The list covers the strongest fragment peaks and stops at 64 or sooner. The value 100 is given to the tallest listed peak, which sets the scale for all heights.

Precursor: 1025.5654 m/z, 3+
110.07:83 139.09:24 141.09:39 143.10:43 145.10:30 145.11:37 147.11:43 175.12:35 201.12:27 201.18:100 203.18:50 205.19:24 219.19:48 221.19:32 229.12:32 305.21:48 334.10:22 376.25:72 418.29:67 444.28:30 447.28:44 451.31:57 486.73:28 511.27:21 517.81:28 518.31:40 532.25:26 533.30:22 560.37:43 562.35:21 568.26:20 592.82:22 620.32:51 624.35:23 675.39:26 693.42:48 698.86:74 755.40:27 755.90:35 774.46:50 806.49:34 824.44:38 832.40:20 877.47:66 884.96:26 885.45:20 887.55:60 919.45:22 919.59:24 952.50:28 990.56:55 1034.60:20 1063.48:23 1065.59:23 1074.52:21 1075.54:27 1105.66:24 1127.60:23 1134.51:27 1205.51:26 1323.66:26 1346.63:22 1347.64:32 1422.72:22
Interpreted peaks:
| m/z | ion |
|---|---|
| 451.31 | y1 |
| 693.42 | y3 |
| 806.49 | y4 |
| 919.59 | y5 |
| 376.25 | b1 |
| 447.28 | b2 |
| 560.37 | b3 |
| 877.47 | b6 |
| 990.56 | b7 |
| 1127.60 | b8 |
| 592.82 | b9^2+ |
| 698.86 | b11^2+ |
| 755.40 | b12^2+ |
| 884.96 | b14^2+ |
| 562.35 | y2-NH3 |
| 919.45 | b15-H2O^2+ |
| 110.07 | imm(H) |
| 305.21 | whole tag |
| 755.90 | b12^2+ iso1 |
Assignment: (itraq8)-AALMGELHGPDLMQSWLLLNQK(itraq8) selected as M+1
Confidence: 85%
Elemental formula: C124[13C]14H225N35[15N]2O37S2 | Explained intensity: 36% | Backbone bonds with an ion: 14 of 21 | Source protein: Glutamate--tRNA ligase (gltX, B0JY53) | Protein positions: 446-467 | Order not fixed by the main ion series: M4-E6, P10-D11, M13-Q14, S15-L17, N20-Q21

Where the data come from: The origin of the sample is Microcystis aeruginosa. Experimental condition: strain: FACHB-905; material: cells; medium: BG-11 with varied phosphorus; time: 7 days; mixed conditions: phosphorus 5.4 mg/L (2 replicates), 0.054 mg/L (3 replicates), 0 mg/L (3 replicates); fraction: SCX fraction 9. Digestion protease: trypsin. Fragmentation was carried out by HCD, with Q Exactive HF as the instrument.